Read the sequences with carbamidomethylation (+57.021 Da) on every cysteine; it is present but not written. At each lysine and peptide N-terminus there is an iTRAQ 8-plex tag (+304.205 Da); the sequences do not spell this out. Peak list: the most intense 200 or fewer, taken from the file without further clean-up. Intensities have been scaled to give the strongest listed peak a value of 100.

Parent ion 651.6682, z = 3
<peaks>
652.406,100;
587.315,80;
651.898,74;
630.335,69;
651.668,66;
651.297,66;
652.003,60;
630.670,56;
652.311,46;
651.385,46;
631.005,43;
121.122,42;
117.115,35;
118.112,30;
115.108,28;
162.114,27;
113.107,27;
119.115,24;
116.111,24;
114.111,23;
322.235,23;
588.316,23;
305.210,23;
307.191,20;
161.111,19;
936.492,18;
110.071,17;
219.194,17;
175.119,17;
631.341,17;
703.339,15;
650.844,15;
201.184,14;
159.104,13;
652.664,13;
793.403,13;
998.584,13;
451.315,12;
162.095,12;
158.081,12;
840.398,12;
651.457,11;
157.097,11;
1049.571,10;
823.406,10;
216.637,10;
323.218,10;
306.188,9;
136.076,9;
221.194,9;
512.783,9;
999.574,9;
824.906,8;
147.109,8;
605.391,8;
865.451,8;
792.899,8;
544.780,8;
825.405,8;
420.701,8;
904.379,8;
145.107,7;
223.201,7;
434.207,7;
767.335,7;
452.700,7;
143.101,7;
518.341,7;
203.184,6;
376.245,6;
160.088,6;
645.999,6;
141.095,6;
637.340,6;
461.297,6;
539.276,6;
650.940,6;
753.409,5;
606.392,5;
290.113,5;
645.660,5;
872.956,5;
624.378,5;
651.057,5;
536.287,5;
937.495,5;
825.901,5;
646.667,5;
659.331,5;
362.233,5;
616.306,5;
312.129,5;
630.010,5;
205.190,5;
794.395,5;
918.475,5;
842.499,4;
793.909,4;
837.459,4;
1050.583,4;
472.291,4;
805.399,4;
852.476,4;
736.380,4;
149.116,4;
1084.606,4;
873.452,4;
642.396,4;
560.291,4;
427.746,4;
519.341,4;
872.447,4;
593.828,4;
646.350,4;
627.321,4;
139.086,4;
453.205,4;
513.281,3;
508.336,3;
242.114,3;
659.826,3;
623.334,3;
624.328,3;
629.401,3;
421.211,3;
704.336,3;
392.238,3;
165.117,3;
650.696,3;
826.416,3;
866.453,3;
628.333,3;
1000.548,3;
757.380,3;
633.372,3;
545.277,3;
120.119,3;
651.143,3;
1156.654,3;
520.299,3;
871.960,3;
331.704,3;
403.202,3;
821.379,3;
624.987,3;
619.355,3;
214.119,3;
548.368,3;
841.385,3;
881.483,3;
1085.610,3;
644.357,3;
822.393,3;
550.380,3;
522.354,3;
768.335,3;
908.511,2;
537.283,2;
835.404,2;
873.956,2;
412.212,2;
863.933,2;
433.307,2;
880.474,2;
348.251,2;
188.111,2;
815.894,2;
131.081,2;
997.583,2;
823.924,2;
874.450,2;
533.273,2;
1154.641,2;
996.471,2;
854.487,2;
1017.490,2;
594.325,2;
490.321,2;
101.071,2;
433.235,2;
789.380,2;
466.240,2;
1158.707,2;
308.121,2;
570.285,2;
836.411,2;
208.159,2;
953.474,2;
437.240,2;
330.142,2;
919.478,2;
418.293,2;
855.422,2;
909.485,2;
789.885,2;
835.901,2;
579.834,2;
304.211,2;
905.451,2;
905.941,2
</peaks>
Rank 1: SQSESLIHSM(ox)VSGDR (90%)
Mods: oxidation on M10 | Formula: C72[13C]7H133N24[15N]O30S | Precursor mass error: +12.9 ppm | Explained intensity: 24% | Protein's organism: Phaeodactylum tricornutum | Order not shown by the fragments: S3-E4, S12-D14
Peaks accounted for: 121.12 is reporter, 117.12 is reporter, 118.11 is reporter, 115.11 is reporter, 113.11 is reporter, 119.12 is reporter, 116.11 is reporter, 114.11 is reporter, 305.21 is tag ion, 936.49 is b6, 110.07 is H immonium, 175.12 is y1, 703.34 is y7-CH4SO, 840.40 is y8-CH4SO, 1049.57 is b7, 823.41 is b5, 420.70 is y8-CH4SO++, 904.38 is y8, 434.21 is y4, 767.34 is y7, 452.70 is y8++, 646.00 is p-H2O+++ isotope, 637.34 is b9++, 645.66 is p-H2O+++, 937.50 is b6 isotope, 616.31 is y6-CH4SO, 918.48 is b6-H2O, 1050.58 is b7 isotope, 805.40 is b5-H2O, 736.38 is b4, 593.83 is b8++, 453.21 is y8++ isotope, 704.34 is y7-CH4SO isotope, 392.24 is b1, 628.33 is b9-H2O++, 120.12 is reporter, 520.30 is b2, 768.34 is y7 isotope, 533.27 is y5, 1017.49 is y9, 594.33 is b8++ isotope, 101.07 is Q immonium, 953.47 is y9-CH4SO, 330.14 is y3-NH3, 919.48 is b6-H2O isotope

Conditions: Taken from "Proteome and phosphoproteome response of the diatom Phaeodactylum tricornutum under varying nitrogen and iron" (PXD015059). Species: Phaeodactylum tricornutum. Recorded for this sample: material: cells. Proteins were digested with trypsin. Acquired on LTQ Orbitrap Velos.